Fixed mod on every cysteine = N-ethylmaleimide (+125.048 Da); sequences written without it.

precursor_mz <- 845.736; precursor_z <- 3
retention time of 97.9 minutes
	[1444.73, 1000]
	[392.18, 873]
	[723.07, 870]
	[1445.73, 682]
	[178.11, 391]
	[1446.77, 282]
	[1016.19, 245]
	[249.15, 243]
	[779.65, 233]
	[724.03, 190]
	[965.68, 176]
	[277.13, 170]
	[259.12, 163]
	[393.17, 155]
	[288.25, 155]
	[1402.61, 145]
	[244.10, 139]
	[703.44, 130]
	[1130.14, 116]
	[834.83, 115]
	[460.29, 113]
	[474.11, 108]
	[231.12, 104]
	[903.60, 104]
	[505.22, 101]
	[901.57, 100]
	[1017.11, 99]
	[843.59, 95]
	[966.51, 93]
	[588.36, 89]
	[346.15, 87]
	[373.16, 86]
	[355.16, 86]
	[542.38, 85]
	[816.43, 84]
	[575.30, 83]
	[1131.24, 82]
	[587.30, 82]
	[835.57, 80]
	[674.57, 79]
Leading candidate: [Acetyl]-YADLTEDQLPSCESLKDTIAR
How sure: 85%
Explained intensity: 78%
Bond coverage: 13 of 20
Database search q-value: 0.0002
Residues whose order the peaks leave open: Y1-A2, E6-D7, S11-E13, T18-R21
Peak identities: 178.11 (a1); 231.12 (y4++); 249.15 (a2); 259.12 (b2-H2O); 277.13 (b2); 288.25 (y5++); 392.18 (b3); 393.17 (b3 13C); 460.29 (y4); 505.22 (b4); 575.30 (y5); 588.36 (b5-H2O); 674.57 (y11++); 703.44 (y6); 723.07 (y12++); 779.65 (y13++); 816.43 (y7); 843.59 (y14++); 903.60 (y8); 965.68 (y16++); 1016.19 (y17++); 1130.14 (y19++); 1444.73 (y12); 1445.73 (y12 13C)

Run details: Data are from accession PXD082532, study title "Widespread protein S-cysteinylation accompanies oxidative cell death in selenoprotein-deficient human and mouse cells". The study covers Homo sapiens and Mus musculus. Experimental condition: extract: in-gel tryptic digest. The digestion used trypsin. Fragmentation: HCD; instrument: Orbitrap Fusion Lumos. Fragment tolerance: 0.5 m/z.